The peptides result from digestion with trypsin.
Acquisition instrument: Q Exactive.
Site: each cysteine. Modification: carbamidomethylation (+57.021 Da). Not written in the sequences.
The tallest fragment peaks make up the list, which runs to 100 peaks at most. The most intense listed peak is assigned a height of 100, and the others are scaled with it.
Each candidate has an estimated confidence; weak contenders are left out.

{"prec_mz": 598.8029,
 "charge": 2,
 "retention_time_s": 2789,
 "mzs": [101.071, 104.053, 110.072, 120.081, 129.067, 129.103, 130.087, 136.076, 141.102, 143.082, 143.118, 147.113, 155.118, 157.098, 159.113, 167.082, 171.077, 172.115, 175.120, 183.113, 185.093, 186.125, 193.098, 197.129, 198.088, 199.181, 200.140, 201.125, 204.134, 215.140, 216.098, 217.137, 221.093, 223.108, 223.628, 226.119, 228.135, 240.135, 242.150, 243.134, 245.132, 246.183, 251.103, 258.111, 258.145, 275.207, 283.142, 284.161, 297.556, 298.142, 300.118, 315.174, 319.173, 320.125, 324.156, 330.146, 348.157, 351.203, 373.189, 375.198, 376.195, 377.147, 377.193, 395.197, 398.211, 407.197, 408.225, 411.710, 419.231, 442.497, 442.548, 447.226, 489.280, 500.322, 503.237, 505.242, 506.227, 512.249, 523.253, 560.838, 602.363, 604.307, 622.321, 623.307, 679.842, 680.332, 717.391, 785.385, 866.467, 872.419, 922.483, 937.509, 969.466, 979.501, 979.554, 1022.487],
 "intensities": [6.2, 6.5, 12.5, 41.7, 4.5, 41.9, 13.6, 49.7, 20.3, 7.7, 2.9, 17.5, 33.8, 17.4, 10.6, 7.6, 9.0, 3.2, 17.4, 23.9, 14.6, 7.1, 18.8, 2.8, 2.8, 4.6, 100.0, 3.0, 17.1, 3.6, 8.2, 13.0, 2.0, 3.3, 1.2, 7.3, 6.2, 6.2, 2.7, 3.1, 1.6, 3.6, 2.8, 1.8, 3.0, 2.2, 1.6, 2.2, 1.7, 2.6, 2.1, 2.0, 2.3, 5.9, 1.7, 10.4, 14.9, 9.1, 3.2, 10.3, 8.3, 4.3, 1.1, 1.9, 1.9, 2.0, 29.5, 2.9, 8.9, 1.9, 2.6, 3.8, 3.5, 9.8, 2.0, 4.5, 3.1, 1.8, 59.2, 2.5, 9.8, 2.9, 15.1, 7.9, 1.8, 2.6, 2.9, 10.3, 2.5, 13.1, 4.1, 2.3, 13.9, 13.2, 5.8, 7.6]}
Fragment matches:
147.113: y_1+
204.134: y_2+
351.203: y_3+
408.225: y_4+
523.253: y_5+
622.321: y_6+
785.385: y_7+
872.419: y_8+
969.466: y_9+
228.135: b_2+
129.103: y_1-H2O+
130.087: y_1-NH3+
186.125: y_2-H2O+
505.242: y_5-H2O+
506.227: y_5-NH3+
604.307: y_6-H2O+
395.197: b_4-NH3+
200.140: a_2+
157.098: PS-CO internal
167.082: PS-H2O internal
185.093: PS internal
223.108: SY-CO internal
251.103: SY internal
320.125: DGF internal
330.146: PSY-H2O internal
348.157: PSY internal
377.147: DGFG internal
447.226: PSYV internal
120.081: immonium F
136.076: immonium Y
Possible peptides: {"NIPSYVDGFGK": "99%"}
Modifications: none
Molecular formula: C55H81N13O17
Error: +3.3 ppm
Precursor neutral mass: 1195.591 Da
Residues whose order the peaks leave open: N1-I2
Probably mixed in: NTGGFDIIGSGR [z=2] - y_1+ 175.120, b_2+ 216.098, y_3+ 319.173, y_4+ 376.195, y_5+ 489.280, y_6+ 602.363, y_7+ 717.391